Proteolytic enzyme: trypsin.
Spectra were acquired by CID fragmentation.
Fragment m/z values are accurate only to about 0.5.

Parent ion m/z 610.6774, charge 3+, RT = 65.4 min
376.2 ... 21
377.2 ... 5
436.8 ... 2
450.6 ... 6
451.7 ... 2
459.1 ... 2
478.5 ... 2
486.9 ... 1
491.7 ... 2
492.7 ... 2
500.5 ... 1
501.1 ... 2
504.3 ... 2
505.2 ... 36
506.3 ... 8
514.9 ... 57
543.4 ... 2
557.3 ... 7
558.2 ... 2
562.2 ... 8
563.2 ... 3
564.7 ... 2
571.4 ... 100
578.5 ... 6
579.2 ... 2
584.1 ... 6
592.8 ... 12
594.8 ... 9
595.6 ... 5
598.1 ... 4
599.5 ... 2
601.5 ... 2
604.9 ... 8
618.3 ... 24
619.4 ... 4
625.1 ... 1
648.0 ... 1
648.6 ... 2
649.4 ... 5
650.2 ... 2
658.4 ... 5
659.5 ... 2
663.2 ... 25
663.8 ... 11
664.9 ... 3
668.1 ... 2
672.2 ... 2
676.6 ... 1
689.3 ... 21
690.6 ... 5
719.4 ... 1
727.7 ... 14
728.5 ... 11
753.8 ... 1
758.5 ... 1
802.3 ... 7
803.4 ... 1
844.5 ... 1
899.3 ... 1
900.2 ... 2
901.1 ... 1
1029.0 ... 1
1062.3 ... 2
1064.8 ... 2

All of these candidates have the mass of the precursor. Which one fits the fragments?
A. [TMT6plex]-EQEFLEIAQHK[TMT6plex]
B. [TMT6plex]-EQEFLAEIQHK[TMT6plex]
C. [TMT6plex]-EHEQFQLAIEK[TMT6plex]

Choose C, [TMT6plex]-EHEQFQLAIEK[TMT6plex].

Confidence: almost certain, 99%
Fragment assignments:
mz,ion
571.4,b7^2
514.9,b6^2
505.2,y2
663.2,b9^2
618.3,y3
689.3,y4
376.2,y1
594.8,y8-NH3^2 or y8-H2O^2
604.9,prec-H2O^3
506.3,y2 M+1
562.2,b7-H2O^2
802.3,y5
450.6,b5^2
619.4,y3 M+1
900.2,b5
901.1,b5 M+1
803.4,y5 M+1